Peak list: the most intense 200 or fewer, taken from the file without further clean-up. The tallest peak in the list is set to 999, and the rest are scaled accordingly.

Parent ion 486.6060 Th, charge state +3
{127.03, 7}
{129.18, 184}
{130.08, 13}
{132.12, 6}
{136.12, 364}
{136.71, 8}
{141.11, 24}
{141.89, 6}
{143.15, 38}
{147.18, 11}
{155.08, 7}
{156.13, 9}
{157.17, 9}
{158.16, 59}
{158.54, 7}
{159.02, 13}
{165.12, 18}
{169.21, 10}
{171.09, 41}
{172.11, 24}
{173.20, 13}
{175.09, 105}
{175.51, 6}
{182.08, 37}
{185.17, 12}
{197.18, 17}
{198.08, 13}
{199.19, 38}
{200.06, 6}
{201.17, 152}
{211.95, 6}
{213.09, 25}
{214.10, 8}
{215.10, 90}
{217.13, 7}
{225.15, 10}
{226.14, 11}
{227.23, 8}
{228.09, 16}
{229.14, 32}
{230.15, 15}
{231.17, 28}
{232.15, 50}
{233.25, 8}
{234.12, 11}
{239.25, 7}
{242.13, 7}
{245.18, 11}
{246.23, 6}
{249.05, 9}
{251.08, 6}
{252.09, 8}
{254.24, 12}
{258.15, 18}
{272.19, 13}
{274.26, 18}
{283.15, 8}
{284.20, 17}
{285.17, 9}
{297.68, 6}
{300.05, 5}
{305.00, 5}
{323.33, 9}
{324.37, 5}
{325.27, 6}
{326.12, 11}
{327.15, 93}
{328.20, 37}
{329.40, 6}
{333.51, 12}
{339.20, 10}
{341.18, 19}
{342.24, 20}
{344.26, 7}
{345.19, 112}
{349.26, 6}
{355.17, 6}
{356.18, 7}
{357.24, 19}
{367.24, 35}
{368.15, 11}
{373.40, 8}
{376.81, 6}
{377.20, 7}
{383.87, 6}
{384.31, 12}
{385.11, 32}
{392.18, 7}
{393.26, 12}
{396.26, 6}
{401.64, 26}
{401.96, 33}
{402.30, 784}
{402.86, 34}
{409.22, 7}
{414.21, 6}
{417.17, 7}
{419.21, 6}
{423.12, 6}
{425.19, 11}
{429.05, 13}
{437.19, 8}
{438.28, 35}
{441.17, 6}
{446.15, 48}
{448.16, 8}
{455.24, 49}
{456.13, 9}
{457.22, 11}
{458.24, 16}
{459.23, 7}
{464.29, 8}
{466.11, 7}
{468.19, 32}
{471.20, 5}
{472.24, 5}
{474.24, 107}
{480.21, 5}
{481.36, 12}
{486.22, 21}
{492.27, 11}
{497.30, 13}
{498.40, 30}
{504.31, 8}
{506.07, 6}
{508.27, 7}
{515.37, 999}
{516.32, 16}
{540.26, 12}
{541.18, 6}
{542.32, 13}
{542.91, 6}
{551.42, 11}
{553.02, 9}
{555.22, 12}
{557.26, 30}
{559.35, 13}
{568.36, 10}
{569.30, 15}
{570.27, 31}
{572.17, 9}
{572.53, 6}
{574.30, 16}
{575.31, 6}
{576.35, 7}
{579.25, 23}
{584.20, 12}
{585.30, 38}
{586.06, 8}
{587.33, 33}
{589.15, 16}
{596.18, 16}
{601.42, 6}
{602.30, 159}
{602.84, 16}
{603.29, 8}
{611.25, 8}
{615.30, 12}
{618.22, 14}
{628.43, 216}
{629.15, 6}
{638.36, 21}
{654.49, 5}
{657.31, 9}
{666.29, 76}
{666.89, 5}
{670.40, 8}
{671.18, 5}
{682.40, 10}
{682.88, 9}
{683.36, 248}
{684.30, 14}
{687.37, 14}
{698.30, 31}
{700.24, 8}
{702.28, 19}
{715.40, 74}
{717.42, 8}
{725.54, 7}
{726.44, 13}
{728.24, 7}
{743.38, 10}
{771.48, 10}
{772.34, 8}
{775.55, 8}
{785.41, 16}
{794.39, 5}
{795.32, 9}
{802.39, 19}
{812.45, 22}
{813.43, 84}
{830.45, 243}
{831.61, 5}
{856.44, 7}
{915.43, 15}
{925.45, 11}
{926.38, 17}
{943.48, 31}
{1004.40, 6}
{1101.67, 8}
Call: DIKPDNFLIGLGR (prob. 0.99)
Mods: none
Theoretical neutral mass: 1456.8038 Da
Mass error: -5.2 ppm
Matched intensity: 53%
Bond coverage: 8 of 12
Taxon: Prymnesium parvum
Residues whose order the peaks leave open: D1-I2, K3-N6
Annotation: 515.37 (y5); 402.30 (y4); 683.36 (b6); 830.45 (b7); 628.43 (y6); 201.17 (a2); 345.19 (y3); 175.09 (y1); 327.15 (y3-18); 215.10 (y2-17); 813.43 (b7-17); 666.29 (b6-17); 158.16 (y1-17); 232.15 (y2); 229.14 (b2); 943.48 (b8); 557.26 (b10^2); 498.40 (y5-17); 812.45 (b7-18); 516.32 (y5+i); 684.30 (b6+i); 831.61 (b7+i)

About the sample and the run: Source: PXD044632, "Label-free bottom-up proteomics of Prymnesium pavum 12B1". Species of origin: Prymnesium parvum. Recorded for this sample: strain: 12B1; material: lyophilized cell pellet; extract: tryptic peptides (urea/SDS lysate). Peptides were generated by digestion with trypsin. Acquired on Orbitrap Fusion with HCD. Expect fragment mass errors of up to 0.5 m/z.